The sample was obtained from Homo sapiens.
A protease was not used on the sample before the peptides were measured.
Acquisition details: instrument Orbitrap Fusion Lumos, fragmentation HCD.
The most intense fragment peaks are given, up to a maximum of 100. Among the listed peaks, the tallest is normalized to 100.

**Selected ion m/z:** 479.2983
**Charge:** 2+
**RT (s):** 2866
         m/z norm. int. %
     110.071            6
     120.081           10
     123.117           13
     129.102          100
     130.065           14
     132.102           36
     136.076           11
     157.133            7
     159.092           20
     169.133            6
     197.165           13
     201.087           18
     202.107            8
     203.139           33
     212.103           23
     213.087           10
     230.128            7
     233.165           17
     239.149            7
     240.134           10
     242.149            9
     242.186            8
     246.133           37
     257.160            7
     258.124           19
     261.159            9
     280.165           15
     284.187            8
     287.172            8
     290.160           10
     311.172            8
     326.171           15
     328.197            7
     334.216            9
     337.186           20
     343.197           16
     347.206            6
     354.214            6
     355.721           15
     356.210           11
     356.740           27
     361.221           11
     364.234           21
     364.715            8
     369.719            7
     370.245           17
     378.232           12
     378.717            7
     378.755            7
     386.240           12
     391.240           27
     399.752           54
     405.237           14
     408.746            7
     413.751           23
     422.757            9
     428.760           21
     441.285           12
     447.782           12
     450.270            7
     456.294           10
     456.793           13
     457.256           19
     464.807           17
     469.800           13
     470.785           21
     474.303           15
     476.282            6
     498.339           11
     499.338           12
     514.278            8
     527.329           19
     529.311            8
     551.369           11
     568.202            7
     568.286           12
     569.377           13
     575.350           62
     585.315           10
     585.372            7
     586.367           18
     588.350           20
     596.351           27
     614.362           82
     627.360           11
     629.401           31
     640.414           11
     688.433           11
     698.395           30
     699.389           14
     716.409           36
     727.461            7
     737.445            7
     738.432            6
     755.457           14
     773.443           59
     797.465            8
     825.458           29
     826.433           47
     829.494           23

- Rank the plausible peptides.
  KIQKAWAI, near certain, 99%

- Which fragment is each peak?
  132.102 y1+ | 203.139 y2+ | 588.350 y5+ | 716.409 y6+ | 829.494 y7+ | 242.186 b2+ | 370.245 b3+ | 498.339 b4+ | 569.377 b5+ | 755.457 b6+ | 378.232 b6++ | 413.751 b7++ | 699.389 y6-NH3+ | 551.369 b5-H2O+ | 737.445 b6-H2O+ | 738.432 b6-NH3+ | 369.719 b6-NH3++ | 405.237 b7-NH3++ | 727.461 a6+ | 470.785 prec-NH3++ | 328.197 internal QKA | 441.285 internal IQKA | 457.256 internal KAWA | 514.278 internal QKAW | 159.092 imm. W

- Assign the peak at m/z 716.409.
  The signal at m/z 716.409 is annotated y6+: the last 6 residues (QKAWAI), charge 1+.

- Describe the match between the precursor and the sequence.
  m/z calculated: 479.2976. Resulting error: +1.4 ppm.

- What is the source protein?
  Exocyst complex component 7 (EXOC7, Q9UPT5), residues 668 to 675.

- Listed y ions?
  y1, y2, y5, y6 and y7.